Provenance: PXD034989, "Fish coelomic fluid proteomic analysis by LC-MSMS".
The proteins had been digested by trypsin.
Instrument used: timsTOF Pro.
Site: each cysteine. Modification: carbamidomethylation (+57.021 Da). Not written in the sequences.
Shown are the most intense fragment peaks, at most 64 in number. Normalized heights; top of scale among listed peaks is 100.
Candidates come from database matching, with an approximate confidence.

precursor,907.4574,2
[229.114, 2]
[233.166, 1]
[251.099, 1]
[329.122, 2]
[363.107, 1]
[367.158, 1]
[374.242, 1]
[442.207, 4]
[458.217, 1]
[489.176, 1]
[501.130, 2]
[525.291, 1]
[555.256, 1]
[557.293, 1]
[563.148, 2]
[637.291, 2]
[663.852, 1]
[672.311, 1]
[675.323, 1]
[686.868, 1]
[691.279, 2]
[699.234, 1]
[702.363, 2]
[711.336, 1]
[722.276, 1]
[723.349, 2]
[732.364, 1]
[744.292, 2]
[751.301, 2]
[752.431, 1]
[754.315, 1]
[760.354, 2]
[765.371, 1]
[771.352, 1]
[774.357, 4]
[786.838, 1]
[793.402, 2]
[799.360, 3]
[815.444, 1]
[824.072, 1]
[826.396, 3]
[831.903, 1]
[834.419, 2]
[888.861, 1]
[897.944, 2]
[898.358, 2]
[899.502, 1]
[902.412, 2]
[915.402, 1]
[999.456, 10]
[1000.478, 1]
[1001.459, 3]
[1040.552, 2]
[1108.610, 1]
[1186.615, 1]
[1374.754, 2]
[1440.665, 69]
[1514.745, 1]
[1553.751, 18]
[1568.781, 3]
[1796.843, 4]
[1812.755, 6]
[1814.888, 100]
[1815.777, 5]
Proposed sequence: FIIPACLPQHDFAER
Confidence in the match: confident
Modified residues: only the fixed ones | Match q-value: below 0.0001 | Observed mass: 1812.900 Da | Stretches of unproven order: F1-I2, A5-C6, D11-R15
Interpreted peaks:
a2 233.166
b3 374.242
internal IPAC 442.207
y5 637.291
y11(2+) 672.311
b6 702.363
y6 774.357
b7 815.444
y7 902.412
y8 999.456
b9 1040.552
y12 1440.665
y13 1553.751